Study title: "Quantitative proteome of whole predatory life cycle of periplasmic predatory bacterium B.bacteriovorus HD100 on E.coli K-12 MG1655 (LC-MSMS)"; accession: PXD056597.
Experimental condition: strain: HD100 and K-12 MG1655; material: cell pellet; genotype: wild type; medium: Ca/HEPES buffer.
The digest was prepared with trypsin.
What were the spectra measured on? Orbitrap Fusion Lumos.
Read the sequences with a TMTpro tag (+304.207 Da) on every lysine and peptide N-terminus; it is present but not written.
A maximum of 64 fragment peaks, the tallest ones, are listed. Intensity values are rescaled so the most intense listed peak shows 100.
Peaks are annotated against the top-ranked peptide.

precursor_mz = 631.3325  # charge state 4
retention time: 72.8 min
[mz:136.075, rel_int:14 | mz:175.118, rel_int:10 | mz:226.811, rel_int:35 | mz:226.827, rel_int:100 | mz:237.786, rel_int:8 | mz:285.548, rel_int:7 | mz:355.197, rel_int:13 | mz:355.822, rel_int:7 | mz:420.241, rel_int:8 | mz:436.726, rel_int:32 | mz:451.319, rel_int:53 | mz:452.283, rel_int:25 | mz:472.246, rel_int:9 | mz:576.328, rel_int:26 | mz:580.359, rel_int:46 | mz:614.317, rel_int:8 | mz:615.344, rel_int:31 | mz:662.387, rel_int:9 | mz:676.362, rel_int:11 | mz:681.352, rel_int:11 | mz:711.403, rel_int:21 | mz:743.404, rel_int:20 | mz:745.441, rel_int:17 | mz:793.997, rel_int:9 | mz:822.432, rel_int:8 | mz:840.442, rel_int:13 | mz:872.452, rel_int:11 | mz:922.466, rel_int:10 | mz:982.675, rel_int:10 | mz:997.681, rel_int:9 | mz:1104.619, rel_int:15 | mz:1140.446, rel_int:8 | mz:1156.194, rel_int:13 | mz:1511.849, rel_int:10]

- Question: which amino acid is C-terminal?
  Lysine (K).

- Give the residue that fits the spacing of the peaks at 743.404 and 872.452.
  It works out to 129.048, which fits glutamate (E) (residue mass 129.043).

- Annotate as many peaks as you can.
  451.32  y1
580.36  y2
711.40  y3
840.44  y4
452.28  b1
615.34  b2
743.40  b3
872.45  b4
822.43  y4-H2O
355.20  int PVGT
136.08  immonium Y

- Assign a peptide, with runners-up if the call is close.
  * FYQEAAQSPVGTVEMEK	confident, 99%